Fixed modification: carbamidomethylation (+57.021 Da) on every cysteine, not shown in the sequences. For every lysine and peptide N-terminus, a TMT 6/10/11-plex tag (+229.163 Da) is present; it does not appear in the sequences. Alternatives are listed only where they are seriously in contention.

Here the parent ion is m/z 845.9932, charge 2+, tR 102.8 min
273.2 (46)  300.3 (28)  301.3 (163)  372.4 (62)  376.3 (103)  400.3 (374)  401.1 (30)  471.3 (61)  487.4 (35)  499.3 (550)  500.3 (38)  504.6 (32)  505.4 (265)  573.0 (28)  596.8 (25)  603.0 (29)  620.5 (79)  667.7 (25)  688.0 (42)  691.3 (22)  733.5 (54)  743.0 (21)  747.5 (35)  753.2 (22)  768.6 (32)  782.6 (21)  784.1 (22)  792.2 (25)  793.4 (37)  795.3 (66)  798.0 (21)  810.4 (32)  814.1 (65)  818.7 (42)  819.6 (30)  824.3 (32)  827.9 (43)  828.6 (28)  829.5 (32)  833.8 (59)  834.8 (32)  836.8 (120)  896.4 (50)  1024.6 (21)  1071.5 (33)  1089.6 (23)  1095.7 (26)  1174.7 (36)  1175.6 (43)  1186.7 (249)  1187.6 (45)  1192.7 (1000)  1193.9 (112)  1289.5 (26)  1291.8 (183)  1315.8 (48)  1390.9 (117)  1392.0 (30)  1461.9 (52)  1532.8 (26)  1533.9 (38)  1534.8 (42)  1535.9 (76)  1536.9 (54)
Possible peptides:
1. AVVPAQYLDEK (very high, 99%)
Chemical formula: C72[13C]8H129N15[15N]2O22
Calculated mass: 1689.9707 Da
Error: +0.7 ppm
Taxon: Paratrimastix pyriformis
Marked peaks: 1192.7 [y8], 499.3 [b3], 400.3 [b2], 505.4 [y2], 1186.7 [b9], 1291.8 [y9], 301.3 [b1], 836.8 [parent-H2O++], 1390.9 [y10], 1193.9 [y8 isotope], 376.3 [y1], 620.5 [y3], 372.4 [a2], 471.3 [a3], 733.5 [y4], 1315.8 [b10], 273.2 [a1], 1187.6 [b9 isotope], 1175.6 [y8-NH3], 500.3 [b3 isotope], 1174.7 [y8-H2O], 487.4 [y2-H2O], 1071.5 [b8], 401.1 [b2 isotope], 1392.0 [y10 isotope], 1095.7 [y7], 1024.6 [y6]

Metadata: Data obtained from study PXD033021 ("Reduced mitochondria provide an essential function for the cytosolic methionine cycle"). Species of origin: Paratrimastix pyriformis. Experimental condition: material: cells; tmt channels: differential centrifugation subcellular fractions (LOPIT). Digested with trypsin. Acquired on Orbitrap Fusion with CID. Fragment masses are of low resolution, good to about 0.5 m/z.